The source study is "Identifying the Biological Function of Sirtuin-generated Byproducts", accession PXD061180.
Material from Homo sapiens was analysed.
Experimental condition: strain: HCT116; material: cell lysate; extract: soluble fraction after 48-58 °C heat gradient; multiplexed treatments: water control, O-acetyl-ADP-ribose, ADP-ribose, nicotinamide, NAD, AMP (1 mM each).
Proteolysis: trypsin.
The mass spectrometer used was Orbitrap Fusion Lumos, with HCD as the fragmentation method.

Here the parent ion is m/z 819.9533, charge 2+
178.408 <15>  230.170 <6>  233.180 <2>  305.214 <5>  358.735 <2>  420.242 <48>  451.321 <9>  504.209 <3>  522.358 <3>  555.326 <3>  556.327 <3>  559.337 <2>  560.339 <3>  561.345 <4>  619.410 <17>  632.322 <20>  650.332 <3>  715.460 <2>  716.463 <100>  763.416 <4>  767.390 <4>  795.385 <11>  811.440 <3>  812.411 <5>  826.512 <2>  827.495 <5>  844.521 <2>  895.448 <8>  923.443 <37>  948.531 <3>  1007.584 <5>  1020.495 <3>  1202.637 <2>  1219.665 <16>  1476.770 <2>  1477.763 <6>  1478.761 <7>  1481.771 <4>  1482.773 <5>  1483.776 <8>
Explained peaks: 716.463 -> y4; 420.242 -> b1; 923.443 -> b5; 632.322 -> b3; 619.410 -> y3; 1219.665 -> y8; 795.385 -> b4; 451.321 -> y1; 895.448 -> a5; 827.495 -> y5-NH3; 1007.584 -> y6; 305.214 -> cleaved tag; 767.390 -> a4; 522.358 -> y2; 504.209 -> int PDYQ; 1020.495 -> b6; 811.440 -> precursor-NH3++; 358.735 -> y4++; 844.521 -> y5; 1202.637 -> y8-NH3
Likeliest peptide: [TMTpro]-DPDYQPPAK[TMTpro]
Conf.: firm
Close rivals: -
Modifications: a TMTpro tag on the N-terminus and a TMTpro tag on K9; Precursor mass error: +0.6 ppm; Explained intensity: 77%; Cleavages seen: 7 of 8; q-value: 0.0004; Protein: Transcriptional repressor CTCF (CTCF, P49711); Residues: 194-202; Taxon: Homo sapiens; Stretches of unproven order: P2-D3